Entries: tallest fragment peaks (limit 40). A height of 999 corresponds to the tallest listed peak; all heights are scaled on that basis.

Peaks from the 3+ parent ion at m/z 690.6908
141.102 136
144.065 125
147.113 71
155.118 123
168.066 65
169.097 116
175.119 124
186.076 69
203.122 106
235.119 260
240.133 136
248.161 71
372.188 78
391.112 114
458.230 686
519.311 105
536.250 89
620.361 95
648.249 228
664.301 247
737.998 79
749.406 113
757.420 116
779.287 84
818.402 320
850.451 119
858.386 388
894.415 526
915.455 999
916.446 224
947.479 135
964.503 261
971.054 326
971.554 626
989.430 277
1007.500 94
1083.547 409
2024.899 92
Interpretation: VMPHTEAQIVNTETGTLTK 99%
PTMs: none
Elemental formula: C88H148N24O31S
Monoisotopic mass: 2069.0463 Da
Error: +2.1 ppm
Matched intensity: 23%
From protein: Medium-chain acyl-CoA ligase ACSF2, mitochondrial (ACSF2, A0A3Q2KMW6)
Identified fragments:
  147.113 y(1)
  248.161 y(2)
  519.311 y(5)
  620.361 y(6)
  749.406 y(7)
  850.451 y(8)
  964.503 y(9)
  894.415 b(8)
  1007.500 b(9)
  203.122 a(2)
  536.250 internal PHTEA
  664.301 internal PHTEAQ

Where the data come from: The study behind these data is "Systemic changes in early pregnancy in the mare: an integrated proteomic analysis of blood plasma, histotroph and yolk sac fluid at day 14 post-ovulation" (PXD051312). Sample: Equus caballus. Digestion: trypsin. Precursors were fragmented using HCD.